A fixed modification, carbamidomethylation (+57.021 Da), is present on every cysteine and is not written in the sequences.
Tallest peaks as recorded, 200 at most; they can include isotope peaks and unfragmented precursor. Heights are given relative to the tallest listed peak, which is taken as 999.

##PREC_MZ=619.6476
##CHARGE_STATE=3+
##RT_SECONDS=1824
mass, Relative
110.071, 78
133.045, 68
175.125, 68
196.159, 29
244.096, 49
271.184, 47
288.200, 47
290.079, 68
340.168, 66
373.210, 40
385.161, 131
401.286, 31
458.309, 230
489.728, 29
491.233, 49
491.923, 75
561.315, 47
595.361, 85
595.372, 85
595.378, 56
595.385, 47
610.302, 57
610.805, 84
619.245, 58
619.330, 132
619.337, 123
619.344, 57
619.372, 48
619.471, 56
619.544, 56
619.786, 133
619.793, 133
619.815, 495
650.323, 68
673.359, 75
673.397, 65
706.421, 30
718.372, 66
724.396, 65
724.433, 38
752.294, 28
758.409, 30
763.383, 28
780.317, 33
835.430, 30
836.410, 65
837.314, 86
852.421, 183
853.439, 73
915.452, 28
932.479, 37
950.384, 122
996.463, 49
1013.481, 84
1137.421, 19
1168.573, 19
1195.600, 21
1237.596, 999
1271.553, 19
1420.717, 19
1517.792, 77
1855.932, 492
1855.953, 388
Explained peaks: b5 = 340.168, y6 = 673.359, y7 = 836.410, y10 = 1195.600, y12 = 1420.717, y13 = 1517.792
Interpretation: GPGGAPPKDLMYSVNPTR
Confidence in the match: fairly high, 90%
Could also be: nothing close
Theoretical neutral mass: 1855.9251 Da
Explained intensity: 5%
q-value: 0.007
Protein: Gastrokine-1 (Gkn1, Q9CR36)
Order not fixed by the main ion series: G1-A5, P7-K8, D9-M11, S13-R18

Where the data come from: Sample species: Mus musculus. Proteolytic enzyme: trypsin. The spectra were recorded on TripleTOF 5600.